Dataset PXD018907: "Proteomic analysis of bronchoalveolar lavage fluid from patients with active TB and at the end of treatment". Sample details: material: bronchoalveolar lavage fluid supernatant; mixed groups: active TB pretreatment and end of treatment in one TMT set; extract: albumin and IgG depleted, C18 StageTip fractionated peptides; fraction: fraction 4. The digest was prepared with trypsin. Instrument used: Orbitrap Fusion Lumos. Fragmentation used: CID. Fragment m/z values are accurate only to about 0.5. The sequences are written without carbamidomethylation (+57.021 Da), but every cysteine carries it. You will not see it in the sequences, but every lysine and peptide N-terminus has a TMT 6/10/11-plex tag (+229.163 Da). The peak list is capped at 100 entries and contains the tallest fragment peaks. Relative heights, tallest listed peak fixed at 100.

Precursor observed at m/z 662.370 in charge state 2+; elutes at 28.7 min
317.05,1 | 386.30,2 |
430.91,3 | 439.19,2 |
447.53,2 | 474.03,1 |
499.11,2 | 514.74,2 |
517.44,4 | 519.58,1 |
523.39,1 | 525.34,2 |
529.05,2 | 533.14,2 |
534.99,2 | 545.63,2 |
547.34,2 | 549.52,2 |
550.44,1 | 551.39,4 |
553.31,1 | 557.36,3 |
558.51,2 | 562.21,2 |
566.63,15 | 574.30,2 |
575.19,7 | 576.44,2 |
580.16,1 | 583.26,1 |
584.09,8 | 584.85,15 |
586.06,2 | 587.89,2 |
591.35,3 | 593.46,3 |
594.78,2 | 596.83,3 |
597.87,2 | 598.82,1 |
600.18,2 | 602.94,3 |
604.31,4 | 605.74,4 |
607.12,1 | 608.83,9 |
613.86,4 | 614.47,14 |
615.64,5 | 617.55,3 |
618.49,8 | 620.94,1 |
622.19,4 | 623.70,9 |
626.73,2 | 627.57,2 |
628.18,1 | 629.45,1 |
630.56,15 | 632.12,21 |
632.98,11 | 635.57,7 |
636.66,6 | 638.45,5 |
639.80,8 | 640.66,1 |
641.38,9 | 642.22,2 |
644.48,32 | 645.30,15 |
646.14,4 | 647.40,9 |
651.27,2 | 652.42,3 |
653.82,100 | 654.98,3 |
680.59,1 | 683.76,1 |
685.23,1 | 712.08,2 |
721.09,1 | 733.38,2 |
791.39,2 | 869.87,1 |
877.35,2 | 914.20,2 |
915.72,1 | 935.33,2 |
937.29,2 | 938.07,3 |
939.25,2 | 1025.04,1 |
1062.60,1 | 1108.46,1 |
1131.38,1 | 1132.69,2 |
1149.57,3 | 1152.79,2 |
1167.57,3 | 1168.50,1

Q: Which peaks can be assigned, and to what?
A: 575.19 = y5, 386.30 = b1 +R, 1149.57 = b8, 557.36 = y5-18, 653.82 = prec-18^2+

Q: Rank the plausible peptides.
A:
1. RLSYQGQSR (prob. 95%)